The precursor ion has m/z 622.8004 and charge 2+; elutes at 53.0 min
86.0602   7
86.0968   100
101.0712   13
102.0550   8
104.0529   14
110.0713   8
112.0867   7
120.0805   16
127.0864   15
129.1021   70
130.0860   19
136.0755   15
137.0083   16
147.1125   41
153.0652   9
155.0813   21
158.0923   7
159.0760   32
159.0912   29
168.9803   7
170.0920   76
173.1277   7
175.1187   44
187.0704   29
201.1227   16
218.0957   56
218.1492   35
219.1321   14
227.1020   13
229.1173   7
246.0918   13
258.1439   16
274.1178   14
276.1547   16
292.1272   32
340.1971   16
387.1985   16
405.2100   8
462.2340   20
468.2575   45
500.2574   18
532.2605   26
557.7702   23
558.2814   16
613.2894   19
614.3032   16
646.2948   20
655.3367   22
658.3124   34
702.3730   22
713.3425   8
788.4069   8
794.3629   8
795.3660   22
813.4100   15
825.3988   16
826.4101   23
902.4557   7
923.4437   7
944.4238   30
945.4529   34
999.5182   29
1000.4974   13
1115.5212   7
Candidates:
* NMPNKQPESSL [99%]
Modified residues: none | Molecular formula: C51H85N15O19S | Calculated monoisotopic mass: 1243.5867 Da | Bond coverage: 5 of 10 | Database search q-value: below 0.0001 | Precursor neutral mass: 1243.586 Da
Peak labels:
- imm(L/I), 86.0968
- imm(Q), 101.0712
- imm(E), 102.0550
- imm(M), 104.0529
- y2-H2O+, 201.1227
- a2+, 218.0957
- y2+, 219.1321
- b2+, 246.0918
- internal PNK, 340.1971
- internal PNKQ, 468.2575
- y9++, 500.2574
- y5+, 532.2605
- b6+, 713.3425
- y7+, 788.4069
- y8+, 902.4557
- y9+, 999.5182

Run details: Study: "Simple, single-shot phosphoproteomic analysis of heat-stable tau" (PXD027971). Species listed for the study: Macaca mulatta and Rattus norvegicus. Protease used: trypsin. The measurements were made on Q Exactive.